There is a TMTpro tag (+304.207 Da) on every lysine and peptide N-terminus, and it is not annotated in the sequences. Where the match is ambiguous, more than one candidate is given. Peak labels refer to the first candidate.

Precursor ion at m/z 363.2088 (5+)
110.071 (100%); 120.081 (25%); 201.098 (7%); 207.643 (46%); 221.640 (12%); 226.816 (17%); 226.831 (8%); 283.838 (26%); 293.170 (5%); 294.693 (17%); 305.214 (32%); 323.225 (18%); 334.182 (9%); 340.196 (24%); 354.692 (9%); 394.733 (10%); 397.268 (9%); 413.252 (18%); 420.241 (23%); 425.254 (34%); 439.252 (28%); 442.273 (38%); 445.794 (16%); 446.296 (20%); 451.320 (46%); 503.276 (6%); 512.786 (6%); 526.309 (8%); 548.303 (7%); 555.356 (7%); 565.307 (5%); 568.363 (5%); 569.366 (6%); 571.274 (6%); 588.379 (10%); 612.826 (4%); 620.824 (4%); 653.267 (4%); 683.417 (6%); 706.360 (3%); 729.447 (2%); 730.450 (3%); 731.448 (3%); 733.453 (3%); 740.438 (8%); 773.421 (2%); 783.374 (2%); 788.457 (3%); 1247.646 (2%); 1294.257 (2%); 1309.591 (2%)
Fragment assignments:
y1	451.320
y2	588.379
y2++	294.693
y4	788.457
y4++	394.733
y7++	565.307
b1	442.273
b1++	221.640
b2	555.356
b3	683.417
b4	740.438
b5++	439.252
b5+++	293.170
b6++	512.786
b7++	548.303
b8++	612.826
y8-NH3++	620.824
imm H	110.071
imm F	120.081
tag ion	305.214
Proposed peptide: HLQGHFAEHK [99%]
PTMs: only the fixed ones | Formula: C70[13C]14H128N20[15N]4O20 | Calculated mass: 1811.0088 Da | Matched intensity: 52% | Cleavages seen: 9 of 9 | Measured neutral mass: 1811.008 Da | Cleavage: one end was not made by the enzyme | Order taken from the database: none

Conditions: Digest: trypsin. Instrument used: Orbitrap Fusion Lumos.